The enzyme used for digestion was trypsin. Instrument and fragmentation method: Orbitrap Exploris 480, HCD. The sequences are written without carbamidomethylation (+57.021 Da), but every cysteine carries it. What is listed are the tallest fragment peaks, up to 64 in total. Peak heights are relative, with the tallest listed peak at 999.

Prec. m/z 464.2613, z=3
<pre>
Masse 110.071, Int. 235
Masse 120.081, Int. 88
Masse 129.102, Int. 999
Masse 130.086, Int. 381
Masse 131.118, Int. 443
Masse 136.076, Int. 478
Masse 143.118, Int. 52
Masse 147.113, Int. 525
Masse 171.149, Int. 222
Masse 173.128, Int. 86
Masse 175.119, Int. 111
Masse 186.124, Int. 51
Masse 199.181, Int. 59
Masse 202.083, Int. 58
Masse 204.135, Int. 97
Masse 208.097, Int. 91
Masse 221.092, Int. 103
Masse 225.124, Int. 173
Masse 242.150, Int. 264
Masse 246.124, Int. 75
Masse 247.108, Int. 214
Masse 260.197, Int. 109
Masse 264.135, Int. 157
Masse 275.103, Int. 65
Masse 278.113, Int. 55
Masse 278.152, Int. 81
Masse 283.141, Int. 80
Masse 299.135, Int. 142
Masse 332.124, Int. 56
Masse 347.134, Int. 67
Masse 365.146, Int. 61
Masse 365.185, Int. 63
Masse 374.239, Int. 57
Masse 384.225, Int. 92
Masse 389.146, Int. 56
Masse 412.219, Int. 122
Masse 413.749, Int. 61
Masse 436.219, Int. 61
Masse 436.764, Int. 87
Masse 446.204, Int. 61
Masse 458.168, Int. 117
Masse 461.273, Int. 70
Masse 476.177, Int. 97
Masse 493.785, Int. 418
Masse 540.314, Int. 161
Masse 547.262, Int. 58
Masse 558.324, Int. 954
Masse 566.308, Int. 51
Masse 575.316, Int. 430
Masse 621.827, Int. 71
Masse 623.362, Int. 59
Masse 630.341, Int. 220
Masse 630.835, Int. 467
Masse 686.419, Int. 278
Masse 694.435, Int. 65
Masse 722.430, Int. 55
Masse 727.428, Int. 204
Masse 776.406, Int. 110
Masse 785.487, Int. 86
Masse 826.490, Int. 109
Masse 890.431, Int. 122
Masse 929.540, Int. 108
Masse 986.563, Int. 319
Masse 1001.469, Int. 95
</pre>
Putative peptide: IQYGGSVKPSNIK (prob. 99%)
PTMs: none | Matched intensity: 65% | Cleavages seen: 11 of 12
Peak assignments: 147.113 is y1; 260.197 is y2; 374.239 is y3; 461.273 is y4; 558.324 is y5; 686.419 is y6; 785.487 is y7; 436.764 is y8^2; 929.540 is y9; 986.563 is y10; 493.785 is y10^2; 575.316 is y11^2; 242.150 is b2; 129.102 is y1-H2O; 130.086 is y1-NH3; 540.314 is y5-H2O; 566.308 is y11-H2O^2; 630.341 is y12-H2O^2; 630.835 is y12-NH3^2; 225.124 is b2-NH3; 202.083 is internal SN; 221.092 is internal YG; 278.113 is internal YGG; 299.135 is internal PSN; 365.146 is internal YGGS; 412.219 is internal PSNI; 136.076 is imm Y